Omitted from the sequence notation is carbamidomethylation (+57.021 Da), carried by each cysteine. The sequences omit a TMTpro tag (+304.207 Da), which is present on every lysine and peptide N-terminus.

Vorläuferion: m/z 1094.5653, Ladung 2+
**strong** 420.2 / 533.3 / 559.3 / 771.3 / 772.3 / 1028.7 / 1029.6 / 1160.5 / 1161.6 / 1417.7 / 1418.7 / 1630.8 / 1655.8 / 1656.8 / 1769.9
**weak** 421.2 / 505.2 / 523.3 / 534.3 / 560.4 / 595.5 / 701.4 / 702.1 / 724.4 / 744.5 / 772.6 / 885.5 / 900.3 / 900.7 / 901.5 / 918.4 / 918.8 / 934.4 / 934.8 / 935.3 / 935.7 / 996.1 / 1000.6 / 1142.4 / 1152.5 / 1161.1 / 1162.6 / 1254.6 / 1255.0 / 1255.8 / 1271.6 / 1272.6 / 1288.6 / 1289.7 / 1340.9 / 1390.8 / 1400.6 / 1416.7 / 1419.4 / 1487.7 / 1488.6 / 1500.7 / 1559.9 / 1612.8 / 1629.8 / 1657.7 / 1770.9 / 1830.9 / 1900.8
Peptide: DLPAAQQPEYPDAEALR
How sure: almost certain
PTMs: only the fixed ones
Chemical formula: C90[13C]7H151N23[15N]2O32
Bonds covered: 10 of 16
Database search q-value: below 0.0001
Source protein: Phospho-2-dehydro-3-deoxyheptonate aldolase (KY5_2099c, A0A291Q6K7)
Taxon: Streptomyces formicae
Identified fragments:
420.2: b1
421.2: b1 isotope
505.2: a2
523.3: y9-H2O++
533.3: b2
534.3: b2 isotope
559.3: y5
701.4: b4
771.3: y7
934.4: y8
1000.6: a7
1028.7: b7
1029.6: b7 isotope
1142.4: y10-H2O
1160.5: y10
1254.6: b9
1271.6: y11-NH3
1288.6: y11
1289.7: y11 isotope
1400.6: b10-NH3
1416.7: y12
1417.7: b10
1418.7: b10 isotope
1487.7: y13
1612.8: b12-NH3
1629.8: b12
1655.8: y15
1900.8: b15

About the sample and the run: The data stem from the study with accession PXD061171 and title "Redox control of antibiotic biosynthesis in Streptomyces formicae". Sample origin: Streptomyces formicae. The sample: material: whole-cell biomass; medium: SFM agar; time: 5 days growth. The proteins underwent trypsin digestion. Setup: Orbitrap Eclipse, CID. Fragment masses are of low resolution, good to about 0.5 m/z.